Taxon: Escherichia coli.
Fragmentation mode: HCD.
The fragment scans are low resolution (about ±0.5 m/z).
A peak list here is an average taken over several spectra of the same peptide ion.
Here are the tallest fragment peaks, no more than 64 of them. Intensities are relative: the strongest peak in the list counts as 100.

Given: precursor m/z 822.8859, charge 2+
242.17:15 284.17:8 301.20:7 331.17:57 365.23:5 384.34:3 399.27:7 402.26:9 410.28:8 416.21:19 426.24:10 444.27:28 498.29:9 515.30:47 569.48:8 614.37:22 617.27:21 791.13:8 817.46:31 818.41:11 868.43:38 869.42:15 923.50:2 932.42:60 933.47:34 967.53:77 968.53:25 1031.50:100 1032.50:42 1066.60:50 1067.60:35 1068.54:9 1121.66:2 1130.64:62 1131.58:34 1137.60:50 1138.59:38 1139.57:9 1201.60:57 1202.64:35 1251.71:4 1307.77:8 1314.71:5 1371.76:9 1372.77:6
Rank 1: DSAGLAVVDAEGHM[+15.9949]TR
Match confidence: 0.99
Other possibilities: -
Elemental formula: C66H109N21O26S
Monoisotopic mass: 1643.7573 Da
Share of listed intensity explained: 61%
Cleavages seen: 8 of 15
Protein: Glutamine--fructose-6-phosphate aminotransferase [isomerizing] (glmS, P17169)
Position in protein: 30-45
Ion assignments:
y9 1031.50
y10 1130.64
y8 932.42
y11 1201.60
b4 331.17
b6 515.30
y9 iso1 1032.50
y11 iso1 1202.64
y10 iso1 1131.58
y8 iso1 933.47
y7 817.46
b5 444.27
b7 614.37
y5 617.27
a5 416.21
y7 iso1 818.41
b5-H2O 426.24
y13 1371.76
b6-NH3 498.29
y13 iso1 1372.77
y12 1314.71